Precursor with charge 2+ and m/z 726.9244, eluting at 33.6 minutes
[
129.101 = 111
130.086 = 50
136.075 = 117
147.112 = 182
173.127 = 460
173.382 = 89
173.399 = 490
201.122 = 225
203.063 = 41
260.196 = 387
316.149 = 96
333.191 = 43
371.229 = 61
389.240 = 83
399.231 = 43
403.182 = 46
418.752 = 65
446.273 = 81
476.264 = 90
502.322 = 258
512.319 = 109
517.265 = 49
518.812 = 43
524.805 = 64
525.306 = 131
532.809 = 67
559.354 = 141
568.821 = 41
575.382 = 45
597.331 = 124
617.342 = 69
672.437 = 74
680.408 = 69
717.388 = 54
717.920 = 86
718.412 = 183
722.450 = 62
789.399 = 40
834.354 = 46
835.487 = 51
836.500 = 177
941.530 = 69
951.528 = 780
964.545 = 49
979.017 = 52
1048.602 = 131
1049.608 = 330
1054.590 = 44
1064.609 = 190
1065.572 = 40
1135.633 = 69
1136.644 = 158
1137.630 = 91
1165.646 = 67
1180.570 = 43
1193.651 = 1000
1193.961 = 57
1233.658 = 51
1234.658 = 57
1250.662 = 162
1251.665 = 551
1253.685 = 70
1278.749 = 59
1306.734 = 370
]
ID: RLELPAGVDIEIK - 0.99
Mods: none
Mass error: -0.4 ppm
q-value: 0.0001
From protein: Small ribosomal subunit protein uS10 (rpsJ, A0A0D8FX42)
Position in protein: 90-102
Order taken from the database: R1-E3, P5-A6, G7-V8
Identified fragments:
147.112 y1
260.196 y2
389.240 y3
502.322 y4
617.342 y5
941.530 y9
399.231 b3
512.319 b4
680.408 b6
836.500 b8
418.752 b8 2+
951.528 b9
476.264 b9 2+
1064.609 b10
532.809 b10 2+
1193.651 b11
597.331 b11 2+
1306.734 b12
129.101 y1-H2O
130.086 y1-NH3
371.229 y3-H2O
518.812 y10-H2O 2+
1165.646 y11-H2O
1278.749 a12
717.920 precursor-H2O 2+
718.412 precursor-NH3 2+

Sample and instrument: The biological material was derived from Ferrimicrobium acidiphilum DSM 19497. Experimental condition: run type: fraction series; strain: DSM 19497; material: cells; fraction: basic reverse phase fraction 10. Digestion: trypsin. Instrument: Orbitrap Fusion; fragmentation: HCD.